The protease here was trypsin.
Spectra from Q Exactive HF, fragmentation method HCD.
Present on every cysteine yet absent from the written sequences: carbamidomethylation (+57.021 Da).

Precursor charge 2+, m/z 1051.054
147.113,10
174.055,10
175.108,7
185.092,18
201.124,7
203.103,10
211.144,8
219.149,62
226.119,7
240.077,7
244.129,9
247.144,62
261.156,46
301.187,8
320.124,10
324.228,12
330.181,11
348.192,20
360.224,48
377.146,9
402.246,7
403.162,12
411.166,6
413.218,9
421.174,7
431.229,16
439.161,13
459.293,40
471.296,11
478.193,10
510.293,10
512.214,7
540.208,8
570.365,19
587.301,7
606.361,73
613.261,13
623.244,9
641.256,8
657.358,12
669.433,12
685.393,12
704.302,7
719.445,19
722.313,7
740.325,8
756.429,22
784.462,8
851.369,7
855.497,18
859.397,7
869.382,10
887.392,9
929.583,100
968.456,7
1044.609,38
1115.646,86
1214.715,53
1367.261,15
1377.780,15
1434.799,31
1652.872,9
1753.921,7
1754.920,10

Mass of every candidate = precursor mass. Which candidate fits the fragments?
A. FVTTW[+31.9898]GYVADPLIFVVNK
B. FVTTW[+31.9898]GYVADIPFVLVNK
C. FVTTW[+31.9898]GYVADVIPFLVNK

Choice A (FVTTW[+31.9898]GYVADPLIFVVNK). Matched b and y ions by option: 17 for A, 15 for B and 14 for C.

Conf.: 90%
Peaks accounted for:
mz,ion
147.113,y1
175.108,internal TT-CO
185.092,internal TT-H2O
201.124,internal VT
203.103,internal TT
211.144,internal PL
219.149,a2
244.129,y2-NH3
247.144,b2
261.156,y2
320.124,internal TW[+31.9898]
324.228,internal PLI
330.181,b3-H2O
348.192,b3
360.224,y3
377.146,internal TW[+31.9898]G
403.162,internal TTW[+31.9898]-H2O
421.174,internal TTW[+31.9898]
431.229,b4-H2O
439.161,internal W[+31.9898]GY
459.293,y4
471.296,internal PLIF
478.193,internal TTW[+31.9898]G
540.208,internal TW[+31.9898]GY
570.365,internal PLIFV
606.361,y5
669.433,internal PLIFVV
719.445,y6
859.397,a7
869.382,b7-H2O
887.392,b7
929.583,y8
968.456,b8-H2O
1044.609,y9
1115.646,y10
1214.715,y11
1377.780,y12
1434.799,y13
1652.872,y14
1753.921,y15
1754.920,y15 isotope